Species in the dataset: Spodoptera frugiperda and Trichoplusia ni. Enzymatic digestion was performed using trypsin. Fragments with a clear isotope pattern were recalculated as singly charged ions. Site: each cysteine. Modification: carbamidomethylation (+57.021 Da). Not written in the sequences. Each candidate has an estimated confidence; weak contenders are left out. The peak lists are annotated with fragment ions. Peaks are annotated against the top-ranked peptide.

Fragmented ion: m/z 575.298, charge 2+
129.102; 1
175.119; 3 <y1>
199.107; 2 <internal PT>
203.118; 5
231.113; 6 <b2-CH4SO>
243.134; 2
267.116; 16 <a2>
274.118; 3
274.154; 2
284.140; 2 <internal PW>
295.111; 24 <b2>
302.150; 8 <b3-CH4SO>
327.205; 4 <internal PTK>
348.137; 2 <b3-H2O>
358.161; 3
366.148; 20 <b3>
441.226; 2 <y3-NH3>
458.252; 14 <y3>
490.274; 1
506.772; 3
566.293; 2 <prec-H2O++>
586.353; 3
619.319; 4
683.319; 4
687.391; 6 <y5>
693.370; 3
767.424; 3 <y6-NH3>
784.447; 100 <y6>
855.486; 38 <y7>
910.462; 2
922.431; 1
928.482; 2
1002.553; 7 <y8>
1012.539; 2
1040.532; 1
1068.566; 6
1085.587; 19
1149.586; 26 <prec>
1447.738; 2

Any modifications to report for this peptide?
Yes, list oxidation on M1.

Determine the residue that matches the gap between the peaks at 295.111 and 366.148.
Spacing 71.037 -> alanine (A), residue mass 71.037.

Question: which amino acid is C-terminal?
Arginine, symbol R.

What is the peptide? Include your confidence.
M[Oxidation]FAPTKPWR
Conf.: secure, 99%